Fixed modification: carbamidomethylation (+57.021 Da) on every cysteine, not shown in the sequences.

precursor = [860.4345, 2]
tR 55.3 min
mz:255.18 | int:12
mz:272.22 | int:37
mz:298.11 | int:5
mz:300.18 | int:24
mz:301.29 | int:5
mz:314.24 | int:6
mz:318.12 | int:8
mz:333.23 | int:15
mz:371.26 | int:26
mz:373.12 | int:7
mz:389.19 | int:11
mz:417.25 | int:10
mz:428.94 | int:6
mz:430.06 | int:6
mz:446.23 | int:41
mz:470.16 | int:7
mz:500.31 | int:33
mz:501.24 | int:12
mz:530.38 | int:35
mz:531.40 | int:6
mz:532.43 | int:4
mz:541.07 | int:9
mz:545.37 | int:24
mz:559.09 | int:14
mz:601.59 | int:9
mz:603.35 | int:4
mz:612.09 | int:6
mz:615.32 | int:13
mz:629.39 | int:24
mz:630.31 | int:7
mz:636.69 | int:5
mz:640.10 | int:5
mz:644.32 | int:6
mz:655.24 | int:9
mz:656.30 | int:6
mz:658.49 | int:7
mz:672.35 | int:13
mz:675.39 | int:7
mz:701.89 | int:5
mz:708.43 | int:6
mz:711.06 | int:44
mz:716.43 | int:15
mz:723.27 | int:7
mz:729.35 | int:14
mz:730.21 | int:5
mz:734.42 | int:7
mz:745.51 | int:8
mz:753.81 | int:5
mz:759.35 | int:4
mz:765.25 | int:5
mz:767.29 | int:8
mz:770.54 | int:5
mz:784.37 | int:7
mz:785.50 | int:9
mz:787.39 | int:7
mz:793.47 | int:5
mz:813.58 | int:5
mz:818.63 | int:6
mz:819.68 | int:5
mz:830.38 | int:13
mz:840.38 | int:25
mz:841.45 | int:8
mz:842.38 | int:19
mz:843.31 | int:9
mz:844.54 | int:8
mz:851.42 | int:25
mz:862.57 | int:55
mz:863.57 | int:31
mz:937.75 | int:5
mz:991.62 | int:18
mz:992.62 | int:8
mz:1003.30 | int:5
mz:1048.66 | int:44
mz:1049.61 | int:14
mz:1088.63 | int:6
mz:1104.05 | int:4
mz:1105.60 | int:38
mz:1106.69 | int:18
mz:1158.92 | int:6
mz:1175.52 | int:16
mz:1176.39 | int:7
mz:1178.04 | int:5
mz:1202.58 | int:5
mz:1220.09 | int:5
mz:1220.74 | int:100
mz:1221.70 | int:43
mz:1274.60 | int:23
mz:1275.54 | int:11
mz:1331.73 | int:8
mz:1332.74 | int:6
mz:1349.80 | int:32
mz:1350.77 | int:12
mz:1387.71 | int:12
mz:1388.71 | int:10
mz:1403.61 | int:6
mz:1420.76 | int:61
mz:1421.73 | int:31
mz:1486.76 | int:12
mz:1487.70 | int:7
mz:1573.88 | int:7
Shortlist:
1) WIAEN(+0.98)GGEPGYVIVSK, 98%
Modified residues: deamidation on N5
Precursor mass error: +1.7 ppm
Matched intensity: 71%
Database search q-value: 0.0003
Species: Cutibacterium granulosum
Measured neutral mass: 1718.854 Da
Order taken from the database: W1-I2, P9-G10
Annotated peaks:
333.23 y3
446.23 y4
545.37 y5
708.43 y6
862.57 y8
991.62 y9
1048.66 y10
1105.60 y11
1220.74 y12
1349.80 y13
675.39 y13²⁺
1420.76 y14
711.06 y14²⁺
300.18 b2
371.26 b3
500.31 b4
615.32 b5
672.35 b6
729.35 b7
1175.52 b11
1274.60 b12
1387.71 b13
1486.76 b14
1573.88 b15
1088.63 y11-NH3
1202.58 y12-H2O
1331.73 y13-H2O
655.24 b6-NH3
840.38 b8-H2O
272.22 a2
644.32 a6
830.38 a8
851.42 prec-H2O²⁺
501.24 b4 isotope
730.21 b7 isotope
841.45 b8-H2O isotope
863.57 y8 isotope
992.62 y9 isotope
1049.61 y10 isotope
1106.69 y11 isotope
1176.39 b11 isotope
1221.70 y12 isotope
1275.54 b12 isotope
1350.77 y13 isotope
1388.71 b13 isotope
1421.73 y14 isotope
1487.70 b14 isotope

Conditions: In terms of species, the sample is from Cutibacterium granulosum DSM 20700. Digestion: trypsin. Fragmentation: CID; instrument: Orbitrap Fusion Lumos. Low-resolution MS/MS; allow 0.5 m/z on fragment masses.